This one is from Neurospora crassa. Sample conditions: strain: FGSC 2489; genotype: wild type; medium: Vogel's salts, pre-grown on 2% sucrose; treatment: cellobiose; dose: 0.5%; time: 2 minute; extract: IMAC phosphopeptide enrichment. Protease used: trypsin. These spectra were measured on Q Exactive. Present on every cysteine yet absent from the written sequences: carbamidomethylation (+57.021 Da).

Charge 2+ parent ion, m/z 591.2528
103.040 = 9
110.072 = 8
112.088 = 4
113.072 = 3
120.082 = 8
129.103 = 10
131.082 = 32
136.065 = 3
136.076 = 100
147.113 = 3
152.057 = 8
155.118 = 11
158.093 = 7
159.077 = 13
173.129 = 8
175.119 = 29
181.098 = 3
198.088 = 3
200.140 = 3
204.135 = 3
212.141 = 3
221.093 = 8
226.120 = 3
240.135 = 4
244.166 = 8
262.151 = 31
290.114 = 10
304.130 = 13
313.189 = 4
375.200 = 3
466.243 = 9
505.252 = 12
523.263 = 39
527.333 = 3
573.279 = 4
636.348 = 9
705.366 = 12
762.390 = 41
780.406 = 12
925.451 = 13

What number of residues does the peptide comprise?
It contains 11 residues.

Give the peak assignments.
{"175.119": "y1", "262.151": "y2", "466.243": "y4", "523.263": "y5", "636.348": "y6", "159.077": "b2", "158.093": "y1-NH3", "505.252": "y5-H2O", "705.366": "y7-H3PO4", "762.390": "y8-H3PO4", "925.451": "y9-H3PO4", "304.130": "b3-H2O", "131.082": "a2", "221.093": "int(YG)", "112.088": "imm R-NH3", "120.082": "imm F", "136.076": "imm Y"}

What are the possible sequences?
* SAYGS(ph)IGGFSR: 99%